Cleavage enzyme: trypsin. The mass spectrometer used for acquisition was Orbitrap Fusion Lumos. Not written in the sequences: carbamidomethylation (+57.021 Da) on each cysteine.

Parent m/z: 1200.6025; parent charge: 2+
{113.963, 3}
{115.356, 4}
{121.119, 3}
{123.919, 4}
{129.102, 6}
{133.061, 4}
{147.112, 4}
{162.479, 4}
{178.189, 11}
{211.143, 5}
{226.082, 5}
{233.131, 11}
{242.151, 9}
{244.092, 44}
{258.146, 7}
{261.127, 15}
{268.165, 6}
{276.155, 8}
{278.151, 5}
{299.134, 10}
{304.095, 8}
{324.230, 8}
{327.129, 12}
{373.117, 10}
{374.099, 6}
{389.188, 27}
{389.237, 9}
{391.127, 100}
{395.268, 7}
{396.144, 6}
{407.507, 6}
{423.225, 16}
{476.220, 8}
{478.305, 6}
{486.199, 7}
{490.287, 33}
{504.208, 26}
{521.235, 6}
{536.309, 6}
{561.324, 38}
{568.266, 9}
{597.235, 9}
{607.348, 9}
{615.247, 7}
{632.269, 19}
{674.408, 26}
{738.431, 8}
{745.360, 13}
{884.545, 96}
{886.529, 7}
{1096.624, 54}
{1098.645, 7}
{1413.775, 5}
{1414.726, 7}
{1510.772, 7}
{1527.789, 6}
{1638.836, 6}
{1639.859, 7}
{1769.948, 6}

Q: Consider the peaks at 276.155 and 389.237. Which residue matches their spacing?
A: Observed difference: 113.082. Matching residue: leucine or isoleucine (L/I). Residue mass: 113.084.

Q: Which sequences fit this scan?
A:
1. DQM(+15.99)LQIQNSTEPDPLLATLEK (0.99)

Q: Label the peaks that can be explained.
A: 129.102 = y1-H2O, 147.112 = y1, 211.143 = internal PL, 226.082 = b2-H2O, 233.131 = internal M(+15.99)L-CO, 242.151 = internal LQ, 244.092 = b2, 258.146 = y2-H2O, 261.127 = internal M(+15.99)L, 276.155 = y2, 324.230 = internal PLL, 327.129 = b3-CH4SO, 373.117 = b3-H2O, 374.099 = b3-NH3, 389.188 = internal QM(+15.99)L, 389.237 = y3, 391.127 = b3, 395.268 = internal PLLA, 423.225 = internal PDPL, 476.220 = a4, 486.199 = b4-H2O, 490.287 = y4, 504.208 = b4, 536.309 = internal PDPLL, 561.324 = y5, 607.348 = internal PDPLLA, 615.247 = b5-NH3, 632.269 = b5, 674.408 = y6, 745.360 = b6, 884.545 = y8, 1096.624 = y10, 1510.772 = y14-NH3, 1527.789 = y14, 1638.836 = y15-NH3

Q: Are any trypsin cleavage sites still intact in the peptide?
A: Zero.